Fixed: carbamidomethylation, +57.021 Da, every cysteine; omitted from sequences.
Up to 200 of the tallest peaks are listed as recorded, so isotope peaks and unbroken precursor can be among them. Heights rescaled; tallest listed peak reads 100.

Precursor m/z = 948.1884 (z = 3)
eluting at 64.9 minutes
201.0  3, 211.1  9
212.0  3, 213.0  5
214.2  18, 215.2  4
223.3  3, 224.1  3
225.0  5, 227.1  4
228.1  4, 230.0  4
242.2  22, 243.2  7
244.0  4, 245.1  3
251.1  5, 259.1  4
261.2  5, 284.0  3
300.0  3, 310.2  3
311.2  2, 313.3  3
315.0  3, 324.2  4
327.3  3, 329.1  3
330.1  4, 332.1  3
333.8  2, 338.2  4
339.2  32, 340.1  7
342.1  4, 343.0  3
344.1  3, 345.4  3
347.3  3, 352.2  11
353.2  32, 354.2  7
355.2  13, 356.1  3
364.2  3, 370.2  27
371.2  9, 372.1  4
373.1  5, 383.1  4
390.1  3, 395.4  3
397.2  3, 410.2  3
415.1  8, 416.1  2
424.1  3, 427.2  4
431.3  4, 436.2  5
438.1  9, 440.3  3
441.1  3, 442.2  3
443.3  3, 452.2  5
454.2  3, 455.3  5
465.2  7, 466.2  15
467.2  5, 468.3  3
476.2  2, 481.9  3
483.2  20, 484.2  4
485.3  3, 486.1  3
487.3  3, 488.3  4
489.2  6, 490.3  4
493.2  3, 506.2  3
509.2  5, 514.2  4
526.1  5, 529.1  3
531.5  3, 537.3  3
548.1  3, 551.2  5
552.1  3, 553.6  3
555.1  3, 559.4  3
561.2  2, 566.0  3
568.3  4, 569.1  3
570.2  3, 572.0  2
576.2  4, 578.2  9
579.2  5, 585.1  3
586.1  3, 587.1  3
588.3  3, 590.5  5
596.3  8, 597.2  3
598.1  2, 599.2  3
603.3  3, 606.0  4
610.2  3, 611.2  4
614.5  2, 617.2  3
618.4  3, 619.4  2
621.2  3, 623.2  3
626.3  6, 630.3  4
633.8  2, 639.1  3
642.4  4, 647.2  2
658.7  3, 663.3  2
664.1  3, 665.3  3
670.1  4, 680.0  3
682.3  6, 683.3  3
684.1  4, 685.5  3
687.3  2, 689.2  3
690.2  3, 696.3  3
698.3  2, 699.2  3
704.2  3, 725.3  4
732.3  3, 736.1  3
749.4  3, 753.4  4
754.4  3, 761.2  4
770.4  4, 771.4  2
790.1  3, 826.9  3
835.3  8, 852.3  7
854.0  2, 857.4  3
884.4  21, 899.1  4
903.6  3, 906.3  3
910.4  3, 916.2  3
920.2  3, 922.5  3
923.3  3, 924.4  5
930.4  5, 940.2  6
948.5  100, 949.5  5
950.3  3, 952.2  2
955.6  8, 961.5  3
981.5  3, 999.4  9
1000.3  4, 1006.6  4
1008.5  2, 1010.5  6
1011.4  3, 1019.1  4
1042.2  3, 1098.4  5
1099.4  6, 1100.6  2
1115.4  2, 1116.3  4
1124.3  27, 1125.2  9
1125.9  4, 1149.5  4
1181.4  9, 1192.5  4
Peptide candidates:
  QIQIIPIQPDMAVAILVTNTGHVENK 0.90
Modifications: none
Formula: C126H212N34O38S
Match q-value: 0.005
Protein match: Heat-inducible transcription repressor HrcA (hrcA, P25499)
Protein positions: 136-161
Organism: Bacillus subtilis
Matched peaks: [(214.2, "a(2)"), (242.2, "b(2)"), (261.2, "y(2)"), (352.2, "b(3)-H2O"), (353.2, "b(3)-NH3"), (354.2, "b(3)-NH3 13C"), (370.2, "b(3)"), (371.2, "b(3) 13C"), (390.1, "y(3)"), (466.2, "b(4)-NH3 or y(13)+++"), (483.2, "b(4)"), (484.2, "b(4) 13C"), (489.2, "y(4)"), (596.3, "b(5)"), (597.2, "b(5) 13C"), (626.3, "y(5)"), (698.3, "y(13)++"), (999.4, "y(9)"), (1000.3, "y(9) 13C"), (1019.1, "y(19)++"), (1098.4, "y(10)"), (1124.3, "y(21)++")]

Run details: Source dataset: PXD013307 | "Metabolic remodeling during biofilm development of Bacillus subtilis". organism=Bacillus subtilis subsp. subtilis NCIB 3610 = ATCC 6051 = DSM 10. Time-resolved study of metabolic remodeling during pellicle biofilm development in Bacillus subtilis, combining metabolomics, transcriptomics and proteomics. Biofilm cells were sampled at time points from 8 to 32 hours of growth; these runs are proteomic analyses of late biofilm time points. Recorded for this sample: strain: NCIB 3610; material: pellicle biofilm cells; time: 32 h. Peptides were generated by digestion with trypsin. Tandem mass spectra were obtained by HCD. MS2 resolution: low (0.5 m/z tolerance).